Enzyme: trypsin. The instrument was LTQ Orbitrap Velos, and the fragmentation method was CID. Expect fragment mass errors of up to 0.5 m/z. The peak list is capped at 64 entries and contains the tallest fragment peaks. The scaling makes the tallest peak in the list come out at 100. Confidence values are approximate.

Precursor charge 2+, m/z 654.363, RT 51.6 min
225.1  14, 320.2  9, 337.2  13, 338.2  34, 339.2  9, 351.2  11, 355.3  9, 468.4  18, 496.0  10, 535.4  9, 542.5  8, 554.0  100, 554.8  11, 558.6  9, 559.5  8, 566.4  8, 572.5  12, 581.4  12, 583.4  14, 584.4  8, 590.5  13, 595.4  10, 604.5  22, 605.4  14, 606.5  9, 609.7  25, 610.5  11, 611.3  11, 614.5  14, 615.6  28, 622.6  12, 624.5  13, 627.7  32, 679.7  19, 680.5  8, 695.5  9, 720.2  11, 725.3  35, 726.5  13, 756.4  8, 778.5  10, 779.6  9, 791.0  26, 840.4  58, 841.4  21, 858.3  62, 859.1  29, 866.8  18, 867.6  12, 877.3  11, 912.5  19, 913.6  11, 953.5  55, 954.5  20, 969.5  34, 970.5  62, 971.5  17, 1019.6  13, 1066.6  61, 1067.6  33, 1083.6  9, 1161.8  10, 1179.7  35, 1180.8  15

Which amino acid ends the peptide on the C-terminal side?
Lysine (K)

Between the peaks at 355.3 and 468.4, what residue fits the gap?
The gap is 113.1, which matches leucine or isoleucine (L/I), residue mass 113.1.

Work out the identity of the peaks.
{"b2-NH3": 225.1, "b3-H2O": 337.2, "b3-NH3": 338.2, "b3": 355.3, "b4": 468.4, "b5-NH3": 566.4, "b11²⁺ or y11-H2O²⁺": 581.4, "b5": 583.4, "y11²⁺": 590.5, "y6": 624.5, "y7": 725.3, "y7+i": 726.5, "y8": 840.4, "y8+i": 841.4, "y9": 953.5, "y9+i": 954.5, "b9": 1019.6, "y10": 1066.6, "y10+i": 1067.6, "y11": 1179.7, "y11+i": 1180.8}

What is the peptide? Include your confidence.
1. KLIIDTYGDAAK (prob. 99%)